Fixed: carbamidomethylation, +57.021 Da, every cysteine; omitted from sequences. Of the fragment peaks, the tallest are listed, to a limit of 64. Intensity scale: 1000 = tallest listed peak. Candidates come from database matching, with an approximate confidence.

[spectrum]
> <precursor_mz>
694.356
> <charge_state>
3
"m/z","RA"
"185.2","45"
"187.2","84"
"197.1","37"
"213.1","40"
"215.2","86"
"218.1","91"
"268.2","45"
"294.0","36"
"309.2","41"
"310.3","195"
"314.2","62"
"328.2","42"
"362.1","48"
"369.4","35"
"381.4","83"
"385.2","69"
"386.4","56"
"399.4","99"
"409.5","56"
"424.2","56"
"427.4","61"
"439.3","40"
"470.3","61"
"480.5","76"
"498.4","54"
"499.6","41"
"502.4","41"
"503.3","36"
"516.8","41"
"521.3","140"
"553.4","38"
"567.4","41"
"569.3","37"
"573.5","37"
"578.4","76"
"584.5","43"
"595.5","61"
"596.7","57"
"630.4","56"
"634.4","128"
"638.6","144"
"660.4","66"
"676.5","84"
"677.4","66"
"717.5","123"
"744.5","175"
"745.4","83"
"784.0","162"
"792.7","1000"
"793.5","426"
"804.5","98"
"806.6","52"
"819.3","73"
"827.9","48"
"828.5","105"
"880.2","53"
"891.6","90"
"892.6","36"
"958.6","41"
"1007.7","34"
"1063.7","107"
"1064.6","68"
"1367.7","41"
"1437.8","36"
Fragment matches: 218.1 is y2, 502.4 is y5, 660.4 is y7, 717.5 is y8, 804.5 is y9, 891.6 is y10, 1063.7 is y12, 638.6 is y14^2, 792.7 is y18^2, 827.9 is y19^2, 215.2 is b2, 328.2 is b3, 427.4 is b4, 498.4 is b5, 595.5 is b6, 806.6 is b9, 197.1 is b2-H2O, 310.3 is b3-H2O, 480.5 is b5-H2O, 187.2 is a2, 399.4 is a4, 892.6 is y10 M+1, 1064.6 is y12 M+1
ID: LTLVAPPGGPN[Deamidated]GDSSGGTQGVAK
Reliability: fairly confident, 85%
Lower-ranked matches: nothing close
PTMs: deamidation on N11
Formula: C88H145N25O33
Explained intensity: 49%
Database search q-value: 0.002
Taxon: Homo sapiens
Measured neutral mass: 2080.046 Da
Order not fixed by the main ion series: L1-T2, P7-G9, P10-N11, G12-D13, G17-T18, Q19-V21, A22-K23

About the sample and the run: The sample analysed here came from Homo sapiens. Sample conditions: strain: HEK293T; material: cells; treatment: tandem affinity purification with SFB-TLK1 bait; extract: streptavidin and S-protein affinity purified complexes. The peptides come from proteins digested with trypsin. Source instrument: Orbitrap Fusion Lumos. Fragment m/z values are accurate only to about 0.5.